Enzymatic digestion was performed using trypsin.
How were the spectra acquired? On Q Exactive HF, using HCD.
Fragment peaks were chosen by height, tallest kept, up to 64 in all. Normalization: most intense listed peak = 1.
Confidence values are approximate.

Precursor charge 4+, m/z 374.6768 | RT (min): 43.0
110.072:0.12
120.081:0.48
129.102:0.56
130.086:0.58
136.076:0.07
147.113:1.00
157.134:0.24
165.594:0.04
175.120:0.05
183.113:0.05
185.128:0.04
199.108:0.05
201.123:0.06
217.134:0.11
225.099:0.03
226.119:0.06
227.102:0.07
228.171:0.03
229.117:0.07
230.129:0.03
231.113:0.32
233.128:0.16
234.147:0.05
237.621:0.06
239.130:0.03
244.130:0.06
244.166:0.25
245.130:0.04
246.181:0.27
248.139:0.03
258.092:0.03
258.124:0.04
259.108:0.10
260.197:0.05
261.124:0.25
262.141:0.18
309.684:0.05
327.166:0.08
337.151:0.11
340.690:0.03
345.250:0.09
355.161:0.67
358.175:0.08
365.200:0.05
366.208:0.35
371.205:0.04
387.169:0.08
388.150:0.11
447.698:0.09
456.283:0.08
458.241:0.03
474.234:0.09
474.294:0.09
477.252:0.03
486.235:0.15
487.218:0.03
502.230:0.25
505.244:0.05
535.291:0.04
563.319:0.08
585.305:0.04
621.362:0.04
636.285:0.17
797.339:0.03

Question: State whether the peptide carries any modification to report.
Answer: Yes - carbamidomethylation on C7.

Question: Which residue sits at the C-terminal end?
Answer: Lysine, symbol K.

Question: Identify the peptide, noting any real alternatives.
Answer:
  PYPFPPC[Carbamidomethyl]EHHSK (prob. 99%)

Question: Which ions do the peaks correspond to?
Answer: Imm-H (110.07); Imm-F (120.08); y1-H2O (129.10); y1-NH3 (130.09); Imm-Y (136.08); y1 (147.11); a2 (233.13); y2 (234.15); b2 (261.12); b3 (358.18); y3 (371.21); y7²⁺ (447.70); a4 (477.25); y8-H2O²⁺ (487.22); b4 (505.24); y6 (797.34)

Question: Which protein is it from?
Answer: Cathepsin B-like cysteine proteinase 6 (cpr-6, P43510, Caenorhabditis elegans), residues 205 to 216.